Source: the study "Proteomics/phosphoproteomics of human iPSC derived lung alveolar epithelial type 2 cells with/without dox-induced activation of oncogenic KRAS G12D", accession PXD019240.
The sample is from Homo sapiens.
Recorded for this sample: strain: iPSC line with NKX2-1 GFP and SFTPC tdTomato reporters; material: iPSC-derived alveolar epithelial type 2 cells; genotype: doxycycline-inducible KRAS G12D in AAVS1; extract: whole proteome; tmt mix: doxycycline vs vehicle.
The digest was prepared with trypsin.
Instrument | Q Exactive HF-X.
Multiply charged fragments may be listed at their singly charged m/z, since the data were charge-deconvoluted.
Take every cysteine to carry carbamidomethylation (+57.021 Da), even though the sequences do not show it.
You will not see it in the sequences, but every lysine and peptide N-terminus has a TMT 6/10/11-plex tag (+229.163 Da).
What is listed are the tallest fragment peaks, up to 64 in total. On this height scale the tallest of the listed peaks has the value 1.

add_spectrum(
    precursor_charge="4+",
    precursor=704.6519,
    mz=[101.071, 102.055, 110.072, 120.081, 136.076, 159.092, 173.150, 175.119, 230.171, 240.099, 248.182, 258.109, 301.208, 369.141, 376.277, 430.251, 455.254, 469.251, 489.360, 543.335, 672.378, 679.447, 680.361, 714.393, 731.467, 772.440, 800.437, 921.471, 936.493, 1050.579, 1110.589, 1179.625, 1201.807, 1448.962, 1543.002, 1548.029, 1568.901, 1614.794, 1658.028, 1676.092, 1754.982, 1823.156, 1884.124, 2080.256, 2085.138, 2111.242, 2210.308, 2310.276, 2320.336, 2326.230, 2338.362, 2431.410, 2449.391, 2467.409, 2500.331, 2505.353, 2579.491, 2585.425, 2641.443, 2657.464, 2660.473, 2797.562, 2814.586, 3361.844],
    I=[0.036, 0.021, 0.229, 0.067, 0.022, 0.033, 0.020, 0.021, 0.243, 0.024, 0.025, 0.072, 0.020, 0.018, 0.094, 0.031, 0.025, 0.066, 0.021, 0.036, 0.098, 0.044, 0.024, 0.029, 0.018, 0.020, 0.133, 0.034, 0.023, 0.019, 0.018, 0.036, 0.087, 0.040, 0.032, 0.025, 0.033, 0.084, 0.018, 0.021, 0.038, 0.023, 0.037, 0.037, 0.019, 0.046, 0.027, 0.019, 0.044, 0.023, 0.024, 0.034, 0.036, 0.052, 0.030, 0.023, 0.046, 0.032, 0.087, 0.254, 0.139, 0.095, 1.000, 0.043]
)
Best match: ACPRPEGLNFQDLKNQLK
Confidence: 0.90
Formula: C116[13C]12H210N31[15N]3O34S
Calculated mass: 2814.5783 Da
Mass error: +0.1 ppm
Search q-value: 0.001
Protein match: Replication protein A 32 kDa subunit (RPA2, P15927)
Species: Homo sapiens
Observed mass: 2814.578 Da
Peaks accounted for: tag ion = 230.171; y1 = 376.277; y6 = 1201.807; b12 = 1614.794; immonium F = 120.081; immonium Q = 101.071; b4 = 714.393; y2 = 489.360; immonium E = 102.055; b1 = 301.208; b14 = 2085.138; y4 = 731.467; b8 = 1110.589